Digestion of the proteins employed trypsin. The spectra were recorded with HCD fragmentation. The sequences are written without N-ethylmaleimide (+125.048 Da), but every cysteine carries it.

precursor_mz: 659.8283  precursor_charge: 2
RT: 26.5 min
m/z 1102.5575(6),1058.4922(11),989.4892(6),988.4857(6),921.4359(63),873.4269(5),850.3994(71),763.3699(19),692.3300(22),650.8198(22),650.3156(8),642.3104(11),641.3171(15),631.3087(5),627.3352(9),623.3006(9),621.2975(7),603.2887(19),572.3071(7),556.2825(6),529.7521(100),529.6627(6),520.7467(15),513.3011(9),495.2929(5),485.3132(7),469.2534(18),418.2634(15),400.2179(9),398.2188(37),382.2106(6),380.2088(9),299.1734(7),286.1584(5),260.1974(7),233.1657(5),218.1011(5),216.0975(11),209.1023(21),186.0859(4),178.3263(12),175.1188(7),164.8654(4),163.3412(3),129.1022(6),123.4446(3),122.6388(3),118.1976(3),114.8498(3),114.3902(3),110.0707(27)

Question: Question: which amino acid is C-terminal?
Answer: Arginine (R)

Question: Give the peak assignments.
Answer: 175.12: y1 | 692.33: y8 | 763.37: y9 | 850.40: y10 | 921.44: y11 | 1058.49: y12 | 529.75: y12^2 | 603.29: y13^2 | 398.22: b3 | 469.25: b4 | 556.28: b5 | 520.75: y12-18^2 | 380.21: b3-18 | 233.17: a2 | 650.82: p-18^2 | 186.09: int(GAG) | 209.10: int(HA) | 216.10: int(SAG) | 110.07: imm H

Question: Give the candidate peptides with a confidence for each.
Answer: LFHASAGSGAGTSR (0.99)

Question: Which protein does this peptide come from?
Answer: Protein transport protein SEC31 (AAT19DRAFT_12671, A0A2T0AGX2, Rhodotorula toruloides), residues 505 to 518; it is shared, with other genes numbering 1.

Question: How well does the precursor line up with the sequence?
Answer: The theoretical m/z is 659.8286, which gives an error of -0.4 ppm.

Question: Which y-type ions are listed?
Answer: y1, y8, y9, y10, y11, y12 and y13.